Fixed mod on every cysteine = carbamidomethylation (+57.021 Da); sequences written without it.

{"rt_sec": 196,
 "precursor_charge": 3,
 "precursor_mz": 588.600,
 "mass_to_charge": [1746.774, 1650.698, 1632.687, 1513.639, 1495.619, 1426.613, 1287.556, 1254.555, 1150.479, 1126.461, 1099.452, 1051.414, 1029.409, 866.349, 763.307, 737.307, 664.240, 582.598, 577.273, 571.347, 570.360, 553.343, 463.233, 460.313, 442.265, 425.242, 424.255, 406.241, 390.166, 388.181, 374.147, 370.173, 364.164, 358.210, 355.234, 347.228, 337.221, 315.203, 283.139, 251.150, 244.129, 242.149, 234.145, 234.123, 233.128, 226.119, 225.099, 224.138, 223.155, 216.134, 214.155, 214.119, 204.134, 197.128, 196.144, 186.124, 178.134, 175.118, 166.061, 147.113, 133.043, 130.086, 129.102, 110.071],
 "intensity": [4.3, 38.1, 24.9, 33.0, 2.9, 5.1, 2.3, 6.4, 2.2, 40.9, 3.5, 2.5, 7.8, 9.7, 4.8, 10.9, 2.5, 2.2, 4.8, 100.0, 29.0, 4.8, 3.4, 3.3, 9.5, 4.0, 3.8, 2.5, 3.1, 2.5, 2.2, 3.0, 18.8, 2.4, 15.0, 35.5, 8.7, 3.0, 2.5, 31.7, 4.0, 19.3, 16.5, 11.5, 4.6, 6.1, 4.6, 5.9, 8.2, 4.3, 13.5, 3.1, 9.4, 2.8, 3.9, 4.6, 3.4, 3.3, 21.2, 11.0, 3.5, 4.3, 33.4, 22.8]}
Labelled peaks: imm H (110.071) | y1-H2O (129.102) | y1-NH3 (130.086) | imm C(cam) (133.043) | y1 (147.113) | y2-H2O (186.124) | y2 (204.134) | internal NV (214.119) | internal DK-CO (216.134) | a2 (223.155) | internal HS (225.099) | internal DK (244.129) | b2 (251.150) | y3 (364.164) | internal CNV (374.147) | internal SGDK (388.181) | internal PYE (390.166) | y4 (463.233) | y5 (577.273) | precursor-H2O+++ (582.598) | internal PYECN (664.240) | y6 (737.307) | internal PYECNV (763.307) | y7 (866.349) | y8 (1029.409) | y9 (1126.461) | y10 (1254.555) | y12 (1426.613) | y13-H2O (1495.619) | y13 (1513.639) | y14-H2O (1632.687) | y14 (1650.698)
Interpretation: IHSGDKPYECNVCGK, probability 99%
Mods: only the fixed ones
Molecular formula: C73H114N22O25S2
Theoretical neutral mass: 1762.7767 Da
Matched intensity: 51%
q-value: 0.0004
Measured neutral mass: 1762.778 Da
Residues the ladder does not order: G4-D5

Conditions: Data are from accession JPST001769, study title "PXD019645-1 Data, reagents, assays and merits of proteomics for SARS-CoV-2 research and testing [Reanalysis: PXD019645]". The digest was prepared with trypsin. Instrument: Orbitrap Fusion Lumos.